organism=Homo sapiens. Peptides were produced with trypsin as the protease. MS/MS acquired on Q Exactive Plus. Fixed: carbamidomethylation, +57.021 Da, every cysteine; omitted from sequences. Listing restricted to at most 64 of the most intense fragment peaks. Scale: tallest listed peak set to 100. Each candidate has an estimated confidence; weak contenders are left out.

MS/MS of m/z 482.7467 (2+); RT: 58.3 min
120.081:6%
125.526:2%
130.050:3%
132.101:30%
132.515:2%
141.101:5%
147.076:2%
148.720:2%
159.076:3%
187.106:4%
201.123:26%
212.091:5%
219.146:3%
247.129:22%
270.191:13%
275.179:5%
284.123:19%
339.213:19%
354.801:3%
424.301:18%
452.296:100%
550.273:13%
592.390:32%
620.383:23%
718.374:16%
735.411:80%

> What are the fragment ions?
y1 +I: 132.10
y2 +D: 247.13
b2 +RL: 270.19
b4 +S[Phospho]L: 550.27
b3-H3PO4: 339.21
b4-H3PO4: 452.30
b5-H3PO4 2+: 275.18
b6-H3PO4: 620.38
b7-H3PO4: 735.41
int PAD: 284.12

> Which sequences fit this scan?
{"RLS[Phospho]LPADI": 0.99}